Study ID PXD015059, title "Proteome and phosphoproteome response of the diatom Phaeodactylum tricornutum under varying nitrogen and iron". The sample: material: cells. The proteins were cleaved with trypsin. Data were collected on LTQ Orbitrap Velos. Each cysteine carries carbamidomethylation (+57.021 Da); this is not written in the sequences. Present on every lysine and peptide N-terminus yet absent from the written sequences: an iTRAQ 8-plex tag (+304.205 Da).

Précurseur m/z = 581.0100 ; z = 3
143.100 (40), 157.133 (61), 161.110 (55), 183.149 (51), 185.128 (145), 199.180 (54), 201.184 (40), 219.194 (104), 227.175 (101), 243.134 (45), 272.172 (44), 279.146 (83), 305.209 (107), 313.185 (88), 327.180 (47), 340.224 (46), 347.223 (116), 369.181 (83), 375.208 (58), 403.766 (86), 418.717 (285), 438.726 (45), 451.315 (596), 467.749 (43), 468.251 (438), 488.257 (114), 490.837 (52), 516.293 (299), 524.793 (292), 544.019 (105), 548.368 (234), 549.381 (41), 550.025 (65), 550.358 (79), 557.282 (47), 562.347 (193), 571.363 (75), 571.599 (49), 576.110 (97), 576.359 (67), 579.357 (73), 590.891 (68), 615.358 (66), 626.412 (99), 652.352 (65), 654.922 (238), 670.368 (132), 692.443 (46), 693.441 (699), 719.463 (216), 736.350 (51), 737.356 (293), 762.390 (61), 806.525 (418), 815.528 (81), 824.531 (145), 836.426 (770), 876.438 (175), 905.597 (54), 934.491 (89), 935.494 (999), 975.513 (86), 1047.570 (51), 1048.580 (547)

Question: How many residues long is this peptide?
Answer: It contains 10 residues.

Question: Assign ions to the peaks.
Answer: 451.315 = y1, 693.441 = y3, 347.223 = y3^2, 806.525 = y4, 403.766 = y4^2, 905.597 = y5, 737.356 = b4, 836.426 = b5, 935.494 = b6, 1048.580 = b7, 562.347 = y2-H2O, 199.180 = int LL-CO, 227.175 = int LL, 243.134 = int LE, 305.209 = intact tag

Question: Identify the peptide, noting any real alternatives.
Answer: TSEDVVLLEK (0.99)

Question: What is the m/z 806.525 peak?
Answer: m/z 806.525 is identified as y4, representing the last 4 residues (LLEK), charge 1+.